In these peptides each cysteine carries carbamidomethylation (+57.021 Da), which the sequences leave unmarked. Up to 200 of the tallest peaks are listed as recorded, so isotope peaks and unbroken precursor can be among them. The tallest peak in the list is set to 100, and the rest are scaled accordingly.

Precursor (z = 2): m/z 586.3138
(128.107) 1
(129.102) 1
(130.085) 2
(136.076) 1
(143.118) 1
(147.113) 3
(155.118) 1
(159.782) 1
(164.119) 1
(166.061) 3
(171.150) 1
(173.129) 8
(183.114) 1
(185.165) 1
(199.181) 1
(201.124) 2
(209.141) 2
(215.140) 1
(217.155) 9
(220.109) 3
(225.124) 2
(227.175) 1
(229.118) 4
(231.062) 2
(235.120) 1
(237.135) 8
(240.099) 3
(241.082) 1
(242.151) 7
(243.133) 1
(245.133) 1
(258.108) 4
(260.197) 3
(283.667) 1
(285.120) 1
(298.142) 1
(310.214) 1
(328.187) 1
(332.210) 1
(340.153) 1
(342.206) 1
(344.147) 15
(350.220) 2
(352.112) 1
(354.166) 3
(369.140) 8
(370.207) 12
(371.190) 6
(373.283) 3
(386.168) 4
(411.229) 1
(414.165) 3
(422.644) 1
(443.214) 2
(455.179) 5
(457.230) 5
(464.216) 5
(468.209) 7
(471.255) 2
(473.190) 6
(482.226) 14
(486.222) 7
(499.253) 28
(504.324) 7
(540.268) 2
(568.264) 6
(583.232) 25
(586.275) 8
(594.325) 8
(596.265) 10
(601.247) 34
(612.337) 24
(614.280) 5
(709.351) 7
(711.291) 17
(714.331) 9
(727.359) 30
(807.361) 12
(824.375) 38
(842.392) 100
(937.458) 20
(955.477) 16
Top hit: LQQELDDLVV
Probability: 0.99
Modified residues: none; Elemental formula: C51H86N12O19; Precursor error: -0.1 ppm; Protein match: Myosin-11 (MYH11, P35749); Position in protein: 1425-1434; Observed mass: 1170.613 Da; Cleavage: one end was not made by the enzyme; Stretches of unproven order: L1-Q2
Ion assignments: 201.12 [LD-CO internal]; 215.14 [EL-CO internal]; 217.16 [y2]; 225.12 [b2-NH3]; 229.12 [LD internal]; 231.06 [DD internal]; 240.10 [QE-H2O internal]; 242.15 [b2]; 243.13 [EL internal]; 258.11 [QE internal]; 328.19 [DLV internal]; 344.15 [LDD internal]; 370.21 [b3]; 386.17 [QQE internal]; 443.21 [DDLV internal]; 457.23 [LDDL internal]; 471.26 [a4]; 473.19 [ELDD internal]; 482.23 [b4-NH3]; 486.22 [QELD internal]; 499.25 [b4]; 594.33 [b5-H2O]; 612.34 [b5]; 709.35 [b6-H2O]; 727.36 [b6]; 824.38 [b7-H2O]; 842.39 [b7]; 937.46 [b8-H2O]; 955.48 [b8]

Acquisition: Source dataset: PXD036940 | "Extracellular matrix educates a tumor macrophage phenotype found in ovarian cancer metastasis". The sample was sourced from Homo sapiens. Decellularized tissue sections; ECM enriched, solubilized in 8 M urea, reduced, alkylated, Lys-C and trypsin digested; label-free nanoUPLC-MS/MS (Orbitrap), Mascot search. Experimental condition: clinical group: ovarian cancer metastasis; extract: ECM enrichment, urea solubilization, trypsin digest. Enzymatic digestion was performed using trypsin. Recorded on Q Exactive.